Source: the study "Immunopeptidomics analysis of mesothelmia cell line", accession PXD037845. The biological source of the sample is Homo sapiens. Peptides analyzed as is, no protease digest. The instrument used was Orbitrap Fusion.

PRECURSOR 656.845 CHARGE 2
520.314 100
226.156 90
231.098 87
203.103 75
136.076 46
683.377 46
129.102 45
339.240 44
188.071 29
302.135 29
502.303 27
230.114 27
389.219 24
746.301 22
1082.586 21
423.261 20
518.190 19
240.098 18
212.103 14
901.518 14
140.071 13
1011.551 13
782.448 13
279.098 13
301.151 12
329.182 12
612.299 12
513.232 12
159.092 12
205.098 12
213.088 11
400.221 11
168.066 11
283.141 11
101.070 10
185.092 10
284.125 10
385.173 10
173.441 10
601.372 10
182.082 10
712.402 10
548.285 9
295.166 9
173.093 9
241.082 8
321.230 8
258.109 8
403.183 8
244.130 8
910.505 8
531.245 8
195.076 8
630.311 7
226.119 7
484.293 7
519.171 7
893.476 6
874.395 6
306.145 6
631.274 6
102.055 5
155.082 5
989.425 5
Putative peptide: TEATQVYPKLY
How sure: 99%
Calculated mass: 1311.6711 Da
Explained intensity: 72%
Backbone bonds with an ion: 9 of 10
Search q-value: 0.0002
Species: Homo sapiens
Measured neutral mass: 1311.675 Da
Order taken from the database: T1-E2
Peaks accounted for: imm Q at 101.070, imm E at 102.055, imm Y at 136.076, int(AT-H2O) at 155.082, int(AT) at 173.093, y1 at 182.082, a2 at 203.103, int(TQ-H2O) at 212.103, b2-H2O at 213.088, int(PK) at 226.156, int(TQ) at 230.114, b2 at 231.098, int(ATQ-H2O) at 283.141, b3-H2O at 284.125, y2 at 295.166, int(ATQ) at 301.151, b3 at 302.135, int(TQV) at 329.182, int(PKL) at 339.240, b4-H2O at 385.173, int(YPK) at 389.219, int(ATQV) at 400.221, b4 at 403.183, y3 at 423.261, y4-H2O at 502.303, b5-H2O at 513.232, y4 at 520.314, b5 at 531.245, b6-H2O at 612.299, b6 at 630.311, y5 at 683.377, y6 at 782.448, y7-NH3 at 893.476, y7 at 910.505, y8 at 1011.551, y9 at 1082.586